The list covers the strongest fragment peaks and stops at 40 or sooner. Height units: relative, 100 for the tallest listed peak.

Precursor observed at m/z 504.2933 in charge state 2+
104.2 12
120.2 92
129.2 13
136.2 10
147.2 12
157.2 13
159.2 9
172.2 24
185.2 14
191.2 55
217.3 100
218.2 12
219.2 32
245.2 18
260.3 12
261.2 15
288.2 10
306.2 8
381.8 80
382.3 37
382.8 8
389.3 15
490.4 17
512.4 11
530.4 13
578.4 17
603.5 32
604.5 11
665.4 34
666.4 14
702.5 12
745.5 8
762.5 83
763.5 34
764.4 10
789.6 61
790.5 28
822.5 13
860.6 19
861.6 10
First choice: FASVITEIK - 0.99
Formula: C47H78N10O14 | Theoretical neutral mass: 1006.5699 Da | Mass error: +2.1 ppm | Matched intensity: 34% | Cleavages seen: 8 of 8 | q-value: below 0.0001 | Protein: Uncharacterized protein (Nmar_0630, A9A397) | Residues: 846-854 | Protein's organism: Nitrosopumilus maritimus
Labelled peaks: 147.2 is y1; 260.3 is y2; 389.3 is y3; 490.4 is y4; 603.5 is y5; 702.5 is y6; 789.6 is y7; 860.6 is y8; 219.2 is b2; 306.2 is b3; 861.6 is b8; 129.2 is y1-H2O; 288.2 is b3-H2O; 191.2 is a2; 604.5 is y5 13C; 790.5 is y7 13C

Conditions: Organism(s): Nitrosopumilus maritimus SCM1. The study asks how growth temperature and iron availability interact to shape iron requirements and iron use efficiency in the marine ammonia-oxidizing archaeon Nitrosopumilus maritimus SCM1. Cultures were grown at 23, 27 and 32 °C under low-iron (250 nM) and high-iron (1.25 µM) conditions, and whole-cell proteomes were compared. The sample: strain: SCM1; material: whole cells; medium: trace metal clean medium with 1 mM ammonia. Proteins were cut into peptides with trypsin. MS/MS acquired on Orbitrap Fusion. Expect fragment mass errors of up to 0.5 m/z.